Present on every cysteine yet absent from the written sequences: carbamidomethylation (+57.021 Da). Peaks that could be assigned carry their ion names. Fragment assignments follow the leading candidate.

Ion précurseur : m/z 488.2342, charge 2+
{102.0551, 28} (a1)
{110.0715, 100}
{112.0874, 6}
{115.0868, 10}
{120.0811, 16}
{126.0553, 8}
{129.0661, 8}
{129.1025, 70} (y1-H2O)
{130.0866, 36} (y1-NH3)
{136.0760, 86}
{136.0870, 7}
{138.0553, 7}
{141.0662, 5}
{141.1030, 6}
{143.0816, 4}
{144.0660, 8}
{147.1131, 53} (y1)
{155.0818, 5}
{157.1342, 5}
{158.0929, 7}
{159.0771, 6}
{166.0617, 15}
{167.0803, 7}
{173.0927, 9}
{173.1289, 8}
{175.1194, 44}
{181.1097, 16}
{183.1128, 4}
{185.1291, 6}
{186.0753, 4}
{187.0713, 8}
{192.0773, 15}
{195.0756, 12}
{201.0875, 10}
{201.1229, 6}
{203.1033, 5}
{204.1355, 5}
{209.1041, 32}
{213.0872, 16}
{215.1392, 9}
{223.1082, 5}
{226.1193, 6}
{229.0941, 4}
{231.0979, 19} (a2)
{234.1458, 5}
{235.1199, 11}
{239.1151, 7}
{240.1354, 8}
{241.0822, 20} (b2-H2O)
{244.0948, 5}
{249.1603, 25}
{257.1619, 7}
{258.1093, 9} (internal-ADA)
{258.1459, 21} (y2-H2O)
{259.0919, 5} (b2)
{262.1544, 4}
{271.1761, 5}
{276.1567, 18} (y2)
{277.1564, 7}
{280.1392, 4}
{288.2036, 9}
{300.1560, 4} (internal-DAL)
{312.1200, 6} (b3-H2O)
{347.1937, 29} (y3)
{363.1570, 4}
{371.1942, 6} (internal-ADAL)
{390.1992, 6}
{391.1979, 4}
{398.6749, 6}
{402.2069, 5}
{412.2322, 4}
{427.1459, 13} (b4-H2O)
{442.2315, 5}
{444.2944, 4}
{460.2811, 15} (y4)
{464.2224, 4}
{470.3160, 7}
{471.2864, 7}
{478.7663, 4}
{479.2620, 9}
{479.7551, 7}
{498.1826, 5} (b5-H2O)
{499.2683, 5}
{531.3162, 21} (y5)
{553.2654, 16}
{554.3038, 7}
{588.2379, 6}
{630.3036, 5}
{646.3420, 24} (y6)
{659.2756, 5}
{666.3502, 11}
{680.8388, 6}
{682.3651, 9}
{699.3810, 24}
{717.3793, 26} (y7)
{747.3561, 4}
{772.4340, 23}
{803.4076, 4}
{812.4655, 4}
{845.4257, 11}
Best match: EEADALAEK
Confidence in the match: secure
Other candidates: n/a
Modifications: none
Molecular formula: C40H66N10O18
Precursor mass error: -1.9 ppm
Intensity explained: 33%
Cleavages seen: 7 of 8
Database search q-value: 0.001
Taxon: Bombyx mori
Observed mass: 974.454 Da
Stretches of unproven order: none
Probable co-eluting peptide: AHAESYHLYNEK [z=3] - b2 209.1041, b3 280.1392, y3 390.1992, y4 553.2654, b6 659.2756, y5 666.3502, y6 803.4076

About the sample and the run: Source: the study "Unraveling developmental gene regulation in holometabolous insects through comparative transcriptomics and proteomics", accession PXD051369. The sample was prepared from Bombyx mori. Conditions of this sample: material: whole animal; time: pupa, day 3 post-pupation; stage: pupa. Proteolysis: trypsin. Fragment spectra were generated by HCD and measured on Orbitrap Exploris 480.